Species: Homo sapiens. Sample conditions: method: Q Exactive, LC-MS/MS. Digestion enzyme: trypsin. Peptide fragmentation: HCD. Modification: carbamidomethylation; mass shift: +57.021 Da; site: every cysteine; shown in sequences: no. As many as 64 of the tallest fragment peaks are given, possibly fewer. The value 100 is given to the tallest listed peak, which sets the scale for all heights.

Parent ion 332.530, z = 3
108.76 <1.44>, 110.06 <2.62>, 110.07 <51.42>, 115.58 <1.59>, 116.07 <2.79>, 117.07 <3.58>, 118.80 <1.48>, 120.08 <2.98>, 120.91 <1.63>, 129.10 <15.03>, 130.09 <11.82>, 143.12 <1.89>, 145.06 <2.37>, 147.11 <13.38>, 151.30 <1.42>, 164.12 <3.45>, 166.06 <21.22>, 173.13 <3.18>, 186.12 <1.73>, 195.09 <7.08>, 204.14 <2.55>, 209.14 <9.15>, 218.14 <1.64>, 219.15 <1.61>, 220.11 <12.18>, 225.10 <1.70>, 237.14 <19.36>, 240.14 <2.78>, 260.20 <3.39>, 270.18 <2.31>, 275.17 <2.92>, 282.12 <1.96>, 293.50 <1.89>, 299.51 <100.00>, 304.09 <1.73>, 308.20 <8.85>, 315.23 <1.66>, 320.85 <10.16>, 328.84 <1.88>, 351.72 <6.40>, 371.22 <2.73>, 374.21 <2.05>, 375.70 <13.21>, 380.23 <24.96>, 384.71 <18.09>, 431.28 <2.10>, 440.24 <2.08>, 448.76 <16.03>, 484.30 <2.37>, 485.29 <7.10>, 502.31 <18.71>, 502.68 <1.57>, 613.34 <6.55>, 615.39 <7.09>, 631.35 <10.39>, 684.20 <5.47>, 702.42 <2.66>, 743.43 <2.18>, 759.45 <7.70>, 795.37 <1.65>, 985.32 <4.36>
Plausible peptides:
  VHGSLARAGK [confident]
PTMs: none
Elemental formula: C42H74N16O12
Calculated mass: 994.5672 Da
Matched intensity: 70%
Bond coverage: 9 of 9
Protein: Ubiquitin-like FUBI-ribosomal protein eS30 fusion protein (FAU, P62861)
Organism: Homo sapiens
Neutral mass: 994.568 Da
Interpreted peaks:
108.76 <1.44> = n/a, 110.06 <2.62> = b2-H2O²⁺, 110.07 <51.42> = H immonium, 115.58 <1.59> = n/a, 116.07 <2.79> = n/a, 117.07 <3.58> = int GS-CO, 118.80 <1.48> = n/a, 120.08 <2.98> = n/a, 120.91 <1.63> = n/a, 129.10 <15.03> = y1-H2O, 130.09 <11.82> = y1-NH3, 143.12 <1.89> = n/a, 145.06 <2.37> = int GS, 147.11 <13.38> = y1, 151.30 <1.42> = n/a, 164.12 <3.45> = n/a, 166.06 <21.22> = n/a, 173.13 <3.18> = n/a, 186.12 <1.73> = y2-H2O, 195.09 <7.08> = int HG, 204.14 <2.55> = y2, 209.14 <9.15> = a2, 218.14 <1.64> = n/a, 219.15 <1.61> = n/a, 220.11 <12.18> = n/a, 225.10 <1.70> = n/a, 237.14 <19.36> = b2, 240.14 <2.78> = n/a, 260.20 <3.39> = n/a, 270.18 <2.31> = n/a, 275.17 <2.92> = y3, 282.12 <1.96> = int HGS, 293.50 <1.89> = n/a, 299.51 <100.00> = y9³⁺, 304.09 <1.73> = n/a, 308.20 <8.85> = y6²⁺, 315.23 <1.66> = n/a, 320.85 <10.16> = n/a, 328.84 <1.88> = n/a, 351.72 <6.40> = y7²⁺, 371.22 <2.73> = y8-H2O²⁺, 374.21 <2.05> = n/a, 375.70 <13.21> = n/a, 380.23 <24.96> = y8²⁺, 384.71 <18.09> = n/a, 431.28 <2.10> = y4, 440.24 <2.08> = y9-NH3²⁺, 448.76 <16.03> = y9²⁺, 484.30 <2.37> = n/a, 485.29 <7.10> = y5-NH3, 502.31 <18.71> = y5, 502.68 <1.57> = n/a, 613.34 <6.55> = n/a, 615.39 <7.09> = y6, 631.35 <10.39> = n/a, 684.20 <5.47> = n/a, 702.42 <2.66> = y7, 743.43 <2.18> = n/a, 759.45 <7.70> = y8, 795.37 <1.65> = n/a, 985.32 <4.36> = n/a